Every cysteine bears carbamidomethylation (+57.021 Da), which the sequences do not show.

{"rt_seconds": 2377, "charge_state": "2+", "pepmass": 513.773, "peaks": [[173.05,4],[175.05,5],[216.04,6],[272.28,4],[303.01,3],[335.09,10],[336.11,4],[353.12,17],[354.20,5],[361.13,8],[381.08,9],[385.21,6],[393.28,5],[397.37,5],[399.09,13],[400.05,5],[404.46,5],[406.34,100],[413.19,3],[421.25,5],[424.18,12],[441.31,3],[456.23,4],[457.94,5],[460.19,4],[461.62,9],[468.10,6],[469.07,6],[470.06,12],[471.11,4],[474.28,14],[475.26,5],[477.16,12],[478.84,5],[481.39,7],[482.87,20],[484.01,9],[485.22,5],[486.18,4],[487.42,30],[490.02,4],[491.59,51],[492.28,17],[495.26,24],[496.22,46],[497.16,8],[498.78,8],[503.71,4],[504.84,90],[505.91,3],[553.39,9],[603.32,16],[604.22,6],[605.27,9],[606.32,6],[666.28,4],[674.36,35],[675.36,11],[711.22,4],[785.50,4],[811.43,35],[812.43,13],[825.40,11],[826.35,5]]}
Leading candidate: SQHAEISVR
Confidence in the match: very strong, 99%
Mods: none | Calculated mass: 1025.5254 Da | Matched intensity: 48% | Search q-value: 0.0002 | From protein: YicC family protein (MXAN_4706, Q1D3A5) | Residues: 265-273 | Species: Myxococcus xanthus | Measured neutral mass: 1025.531 Da | Order not fixed by the main ion series: S1-Q2, S7-V8
Assignments: y1 = 175.05 | b2 = 216.04 | b3-H2O = 335.09 | b3 = 353.12 | b3 M+1 = 354.20 | y3 = 361.13 | y7 2+ = 406.34 | b4 = 424.18 | y4-H2O = 456.23 | y4 = 474.28 | y4 M+1 = 475.26 | precursor-H2O 2+ = 504.84 | y5 = 603.32 | y5 M+1 = 604.22 | b6 = 666.28 | y6 = 674.36 | y6 M+1 = 675.36 | y7 = 811.43 | y7 M+1 = 812.43

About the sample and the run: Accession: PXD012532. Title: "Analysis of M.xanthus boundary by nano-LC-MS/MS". Biological source: Myxococcus xanthus DK 1622. Experimental condition: strain: DK1622; material: colony cells from interaction zone; medium: CTT agar (1.5%); pairing: wild type with wild type (non-boundary); genotype: wild type. Cleaved with trypsin. Which instrument and fragmentation? LTQ Orbitrap Velos and CID. Fragments were measured at unit resolution, so match them within 0.5 m/z.